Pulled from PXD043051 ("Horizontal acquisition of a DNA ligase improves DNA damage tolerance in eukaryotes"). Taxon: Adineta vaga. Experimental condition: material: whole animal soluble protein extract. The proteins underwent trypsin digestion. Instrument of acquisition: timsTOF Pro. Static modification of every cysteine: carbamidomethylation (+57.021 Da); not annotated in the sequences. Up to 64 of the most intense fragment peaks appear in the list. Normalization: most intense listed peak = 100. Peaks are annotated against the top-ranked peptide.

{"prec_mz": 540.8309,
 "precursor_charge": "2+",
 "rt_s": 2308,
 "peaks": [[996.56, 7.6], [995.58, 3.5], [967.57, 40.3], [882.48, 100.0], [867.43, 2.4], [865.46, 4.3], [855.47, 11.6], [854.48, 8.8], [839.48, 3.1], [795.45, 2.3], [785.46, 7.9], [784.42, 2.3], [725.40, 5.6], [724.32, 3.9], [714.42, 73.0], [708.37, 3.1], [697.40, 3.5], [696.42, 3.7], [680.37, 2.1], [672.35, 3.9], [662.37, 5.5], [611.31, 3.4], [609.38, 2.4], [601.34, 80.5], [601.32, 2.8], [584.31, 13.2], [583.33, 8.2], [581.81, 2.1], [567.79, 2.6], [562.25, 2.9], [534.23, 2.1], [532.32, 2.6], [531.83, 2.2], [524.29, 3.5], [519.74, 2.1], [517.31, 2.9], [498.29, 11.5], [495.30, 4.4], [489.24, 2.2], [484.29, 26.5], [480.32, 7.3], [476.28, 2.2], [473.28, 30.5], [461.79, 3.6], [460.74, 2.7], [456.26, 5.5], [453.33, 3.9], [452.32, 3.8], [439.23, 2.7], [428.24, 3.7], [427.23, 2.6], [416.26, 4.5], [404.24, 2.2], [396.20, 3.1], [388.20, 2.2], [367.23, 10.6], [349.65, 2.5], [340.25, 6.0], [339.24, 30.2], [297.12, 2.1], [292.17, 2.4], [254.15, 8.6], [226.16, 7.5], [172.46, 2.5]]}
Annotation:
254.15 → IAS(-h2o) internal
339.24 → a4
367.23 → b4
416.26 → y3
427.23 → LQGQ internal
452.32 → a5
456.26 → y4-NH3
473.28 → y4
480.32 → b5
484.29 → y9++
531.83 → parent-H2O++
532.32 → parent-NH3++
584.31 → y5-NH3
601.34 → y5
697.40 → y6-NH3
714.42 → y6
854.48 → y8
967.57 → y9
Sequence: IIAS(-h2o)LQGQIR
Confidence: 70%
Observed mass: 1079.647 Da